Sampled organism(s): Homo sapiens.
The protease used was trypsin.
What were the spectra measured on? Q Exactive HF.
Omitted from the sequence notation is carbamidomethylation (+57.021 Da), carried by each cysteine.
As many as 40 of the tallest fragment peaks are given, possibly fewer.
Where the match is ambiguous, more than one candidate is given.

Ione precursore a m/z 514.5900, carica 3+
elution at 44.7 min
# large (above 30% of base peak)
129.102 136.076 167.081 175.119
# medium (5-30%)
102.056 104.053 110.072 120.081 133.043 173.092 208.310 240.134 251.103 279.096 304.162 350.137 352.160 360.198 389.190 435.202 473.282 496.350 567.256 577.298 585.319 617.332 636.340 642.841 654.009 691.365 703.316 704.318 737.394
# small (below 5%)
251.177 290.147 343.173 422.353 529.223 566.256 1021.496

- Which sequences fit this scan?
  CPDRYLTYLNAR 99%

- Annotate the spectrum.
  175.119 y1, 360.198 y3, 473.282 y4, 636.340 y5, 737.394 y6, 585.319 y9++, 642.841 y10++, 691.365 y11++, 529.223 b4, 343.173 y3-NH3, 133.043 a1, 435.202 DRY internal, 136.076 Imm-Y

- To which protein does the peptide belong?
  Choline transporter-like protein 2 (SLC44A2, Q8IWA5), residues 116 to 127.

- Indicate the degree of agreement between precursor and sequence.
  The theoretical m/z is 514.5892, which gives an error of +1.6 ppm.

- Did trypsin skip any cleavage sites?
  n = 1; after R4.

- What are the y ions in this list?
  y1, y3, y4, y5, y6, y9, y10 and y11.